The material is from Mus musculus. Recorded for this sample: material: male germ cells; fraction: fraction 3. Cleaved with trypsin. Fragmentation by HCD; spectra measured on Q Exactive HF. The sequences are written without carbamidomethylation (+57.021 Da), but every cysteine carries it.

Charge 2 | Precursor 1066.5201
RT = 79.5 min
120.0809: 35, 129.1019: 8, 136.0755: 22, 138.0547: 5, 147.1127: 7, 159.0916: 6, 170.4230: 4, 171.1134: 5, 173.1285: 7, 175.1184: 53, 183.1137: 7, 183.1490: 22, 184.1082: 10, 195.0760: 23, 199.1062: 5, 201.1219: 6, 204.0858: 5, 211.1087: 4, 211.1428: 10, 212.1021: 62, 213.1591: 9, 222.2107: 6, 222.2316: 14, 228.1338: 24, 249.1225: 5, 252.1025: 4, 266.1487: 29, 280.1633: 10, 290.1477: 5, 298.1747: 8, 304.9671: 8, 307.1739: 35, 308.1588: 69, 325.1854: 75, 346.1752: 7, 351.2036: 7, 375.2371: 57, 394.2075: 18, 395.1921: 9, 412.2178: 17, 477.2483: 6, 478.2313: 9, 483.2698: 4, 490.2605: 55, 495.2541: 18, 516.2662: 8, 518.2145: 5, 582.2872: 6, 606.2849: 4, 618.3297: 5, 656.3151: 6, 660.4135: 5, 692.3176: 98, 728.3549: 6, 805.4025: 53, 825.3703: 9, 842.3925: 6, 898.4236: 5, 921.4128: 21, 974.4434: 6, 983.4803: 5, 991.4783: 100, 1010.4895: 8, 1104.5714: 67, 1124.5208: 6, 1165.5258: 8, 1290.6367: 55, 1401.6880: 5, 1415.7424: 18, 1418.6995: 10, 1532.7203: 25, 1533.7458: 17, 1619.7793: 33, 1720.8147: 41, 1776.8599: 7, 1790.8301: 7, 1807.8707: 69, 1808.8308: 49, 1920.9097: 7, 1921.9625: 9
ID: NPLSTSNQWLWISDDTVR
Posterior probability: 99%
Could also be: nothing close
Modified residues: none
Formula: C94H142N26O31
Theoretical neutral mass: 2131.0334 Da
Precursor mass error: -3.6 ppm
Share of listed intensity explained: 74%
Backbone bonds with an ion: 14 of 17
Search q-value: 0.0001
Observed mass: 2131.026 Da
Order not fixed by the main ion series: N1-P2, S13-D14, T16-V17
Assignments:
175.1184,y1
375.2371,y3
490.2605,y4
692.3176,y6
805.4025,y7
991.4783,y8
1104.5714,y9
1290.6367,y10
1418.6995,y11
1532.7203,y12
1619.7793,y13
1720.8147,y14
1807.8707,y15
1920.9097,y16
212.1021,b2
325.1854,b3
412.2178,b4
842.3925,b8
974.4434,y8-NH3
1401.6880,y11-NH3
1790.8301,y15-NH3
195.0760,b2-NH3
307.1739,b3-H2O
308.1588,b3-NH3
394.2075,b4-H2O
395.1921,b4-NH3
495.2541,b5-H2O
582.2872,b6-H2O
825.3703,b8-NH3
1124.5208,b10-NH3
184.1082,a2
173.1285,internal LS-CO
183.1137,internal LS-H2O
183.1490,internal PL-CO
201.1219,internal LS
211.1428,internal PL
280.1633,internal PLS-H2O
298.1747,internal PLS
159.0916,Imm-W